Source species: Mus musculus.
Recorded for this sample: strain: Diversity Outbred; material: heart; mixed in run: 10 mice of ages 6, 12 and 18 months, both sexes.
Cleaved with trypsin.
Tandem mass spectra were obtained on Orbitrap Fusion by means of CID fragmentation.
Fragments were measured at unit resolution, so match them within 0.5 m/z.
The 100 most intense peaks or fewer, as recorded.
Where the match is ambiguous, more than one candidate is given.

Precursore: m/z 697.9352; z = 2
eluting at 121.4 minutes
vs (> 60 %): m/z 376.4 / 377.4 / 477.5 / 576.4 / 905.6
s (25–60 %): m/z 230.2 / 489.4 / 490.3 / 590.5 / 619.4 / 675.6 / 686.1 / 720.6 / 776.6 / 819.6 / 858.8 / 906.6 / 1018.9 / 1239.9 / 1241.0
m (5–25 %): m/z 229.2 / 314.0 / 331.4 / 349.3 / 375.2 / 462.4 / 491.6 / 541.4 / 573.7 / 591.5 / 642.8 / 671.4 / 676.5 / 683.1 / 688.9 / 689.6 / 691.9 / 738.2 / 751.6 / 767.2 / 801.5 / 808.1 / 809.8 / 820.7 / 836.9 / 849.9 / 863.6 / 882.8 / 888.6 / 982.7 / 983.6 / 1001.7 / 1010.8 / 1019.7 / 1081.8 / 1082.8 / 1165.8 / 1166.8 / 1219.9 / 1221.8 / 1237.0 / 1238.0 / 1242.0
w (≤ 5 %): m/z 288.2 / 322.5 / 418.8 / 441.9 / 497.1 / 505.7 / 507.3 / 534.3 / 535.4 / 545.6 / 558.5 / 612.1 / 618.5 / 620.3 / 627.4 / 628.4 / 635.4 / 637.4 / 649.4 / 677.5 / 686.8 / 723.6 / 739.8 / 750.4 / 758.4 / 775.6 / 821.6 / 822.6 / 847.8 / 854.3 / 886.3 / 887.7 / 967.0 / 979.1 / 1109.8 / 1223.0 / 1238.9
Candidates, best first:
  [TMT6plex]-FIETVSLK[TMT6plex] (0.99)
Formula: C60[13C]8H113N11[15N]2O17
Intensity explained: 44%
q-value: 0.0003
Protein match: Transmembrane protein 47 (Tmem47, Q9JJG6)
Taxon: Mus musculus
Observed mass: 1393.856 Da
Stretches of unproven order: none
Assignments: 376.4: y(1) | 489.4: y(2) | 576.4: y(3) | 675.6: y(4) | 776.6: y(5) | 905.6: y(6) | 1018.9: y(7) | 490.3: b(2) | 619.4: b(3) | 720.6: b(4) | 819.6: b(5) | 906.6: b(6) | 558.5: y(3)-H2O | 887.7: y(6)-H2O | 801.5: b(5)-H2O | 349.3: a(1) | 462.4: a(2) | 1001.7: b(7)-H2O or y(7)-NH3 | 688.9: precursor-H2O^2 | 620.3: b(3)+i | 676.5: y(4)+i | 820.7: b(5)+i